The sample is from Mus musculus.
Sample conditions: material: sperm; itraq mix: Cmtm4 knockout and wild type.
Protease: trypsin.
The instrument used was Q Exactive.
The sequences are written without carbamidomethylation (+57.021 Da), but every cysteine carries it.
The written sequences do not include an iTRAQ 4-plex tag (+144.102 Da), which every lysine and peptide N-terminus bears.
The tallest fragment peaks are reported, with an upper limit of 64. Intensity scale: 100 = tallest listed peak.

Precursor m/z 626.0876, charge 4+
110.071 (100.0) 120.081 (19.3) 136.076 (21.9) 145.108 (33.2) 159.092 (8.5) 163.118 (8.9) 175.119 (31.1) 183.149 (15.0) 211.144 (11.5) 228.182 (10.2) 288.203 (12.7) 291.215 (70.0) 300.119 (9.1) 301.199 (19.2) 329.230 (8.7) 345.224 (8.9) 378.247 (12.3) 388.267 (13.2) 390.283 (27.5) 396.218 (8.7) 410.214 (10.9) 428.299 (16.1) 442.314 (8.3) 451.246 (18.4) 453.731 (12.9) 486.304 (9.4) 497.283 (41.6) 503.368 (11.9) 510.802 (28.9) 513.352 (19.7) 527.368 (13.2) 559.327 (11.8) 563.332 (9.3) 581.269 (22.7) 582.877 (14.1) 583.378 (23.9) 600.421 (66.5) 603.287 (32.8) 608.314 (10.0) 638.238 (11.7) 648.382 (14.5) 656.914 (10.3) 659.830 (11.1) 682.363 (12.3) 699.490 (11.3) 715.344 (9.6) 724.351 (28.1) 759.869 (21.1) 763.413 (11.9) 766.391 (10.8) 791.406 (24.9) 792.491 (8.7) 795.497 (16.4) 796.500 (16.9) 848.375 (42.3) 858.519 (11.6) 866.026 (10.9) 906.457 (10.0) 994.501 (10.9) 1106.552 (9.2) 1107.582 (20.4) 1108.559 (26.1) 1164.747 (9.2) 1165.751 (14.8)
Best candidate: AISHEHSPSDLEAHFVPLVK
Match confidence: 0.99
PTMs: only the fixed ones
Elemental formula: C108[13C]6H177N29[15N]2O32
Monoisotopic mass: 2500.3318 Da
Error: -4.2 ppm
Intensity explained: 43%
Protein: Serine/threonine-protein phosphatase 2A 65 kDa regulatory subunit A alpha isoform (Ppp2r1a, Q76MZ3)
Position in protein: 114-133
Organism: Mus musculus
Order not shown by the fragments: A1-I2, S3-E5, P8-D10, H14-F15
Peak annotations:
mz,ion
110.071,imm(H)
291.215,y1
600.421,y4
145.108,tag ion
603.287,b10^2+
724.351,b12^2+
390.283,y2
759.869,b13^2+
120.081,imm(F)
388.267,a3
453.731,b7^2+
682.363,b5
503.368,y3
699.490,y5
659.830,b11^2+
410.214,b6^2+
906.457,b7
715.344,b12-H2O^2+
300.119,internal PSD
329.230,b2